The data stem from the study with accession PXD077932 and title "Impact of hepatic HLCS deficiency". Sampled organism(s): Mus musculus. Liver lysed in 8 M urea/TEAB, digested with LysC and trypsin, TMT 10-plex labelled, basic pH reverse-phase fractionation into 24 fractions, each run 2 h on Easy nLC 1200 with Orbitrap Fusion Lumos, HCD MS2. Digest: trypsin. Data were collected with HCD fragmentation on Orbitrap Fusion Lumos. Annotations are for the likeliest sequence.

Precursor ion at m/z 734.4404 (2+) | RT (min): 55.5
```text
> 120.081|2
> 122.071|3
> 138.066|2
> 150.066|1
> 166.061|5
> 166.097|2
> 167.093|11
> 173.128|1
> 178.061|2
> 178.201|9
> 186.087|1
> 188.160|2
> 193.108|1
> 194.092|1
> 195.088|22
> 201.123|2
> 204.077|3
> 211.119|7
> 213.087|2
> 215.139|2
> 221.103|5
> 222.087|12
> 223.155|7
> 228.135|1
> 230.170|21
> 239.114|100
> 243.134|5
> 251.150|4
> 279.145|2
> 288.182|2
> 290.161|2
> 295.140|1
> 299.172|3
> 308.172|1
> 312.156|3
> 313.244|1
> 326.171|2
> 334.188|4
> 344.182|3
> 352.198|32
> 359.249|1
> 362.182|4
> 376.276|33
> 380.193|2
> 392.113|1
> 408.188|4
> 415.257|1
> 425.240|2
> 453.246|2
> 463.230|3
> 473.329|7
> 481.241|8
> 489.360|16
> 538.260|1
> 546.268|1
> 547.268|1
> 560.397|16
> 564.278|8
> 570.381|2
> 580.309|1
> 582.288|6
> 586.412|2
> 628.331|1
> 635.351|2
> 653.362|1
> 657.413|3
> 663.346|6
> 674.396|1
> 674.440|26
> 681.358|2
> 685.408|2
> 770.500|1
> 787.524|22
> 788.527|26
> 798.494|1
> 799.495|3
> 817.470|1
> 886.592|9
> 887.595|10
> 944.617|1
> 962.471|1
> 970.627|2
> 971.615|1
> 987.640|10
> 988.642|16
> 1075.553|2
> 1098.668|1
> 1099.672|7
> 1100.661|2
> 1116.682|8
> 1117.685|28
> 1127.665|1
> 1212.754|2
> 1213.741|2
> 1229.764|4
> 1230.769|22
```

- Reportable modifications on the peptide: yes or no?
  Yep: a TMT 6/10/11-plex tag on K11.

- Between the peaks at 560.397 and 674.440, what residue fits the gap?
  The difference is 114.043, which corresponds to asparagine (N), residue mass 114.043.

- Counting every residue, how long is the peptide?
  It has 11 residues.

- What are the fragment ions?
  376.276	y1
489.360	y2
560.397	y3
674.440	y4
787.524	y5
886.592	y6
987.640	y7
1116.682	y8
1229.764	y9
239.114	b2
352.198	b3
481.241	b4
582.288	b5
681.358	b6
359.249	y1-NH3
657.413	y4-NH3
770.500	y5-NH3
1098.668	y8-H2O
221.103	b2-H2O
334.188	b3-H2O
463.230	b4-H2O
564.278	b5-H2O
663.346	b6-H2O
211.119	a2
453.246	a4
653.362	a6
173.128	internal TV-CO
186.087	internal NA
201.123	internal TV
215.139	internal IE-CO
223.155	internal HI-CO
228.135	internal IN
243.134	internal IE
251.150	internal HI
299.172	internal INA
326.171	internal IET-H2O
344.182	internal IET
362.182	internal HIE-H2O
380.193	internal HIE
230.170	tag ion
887.595	y6 13C

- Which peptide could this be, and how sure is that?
  THIETVINALK(tmt) (confidence 0.99)

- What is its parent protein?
  AP-2 complex subunit alpha-2 (Ap2a2, P17427), residues 367 to 377.

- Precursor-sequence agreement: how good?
  Taking 734.4403 as the calculated m/z, the error equals +0.2 ppm.

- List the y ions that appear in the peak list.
  y1, y2, y3, y4, y5, y6, y7, y8 and y9.

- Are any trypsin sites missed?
  Zero missed sites.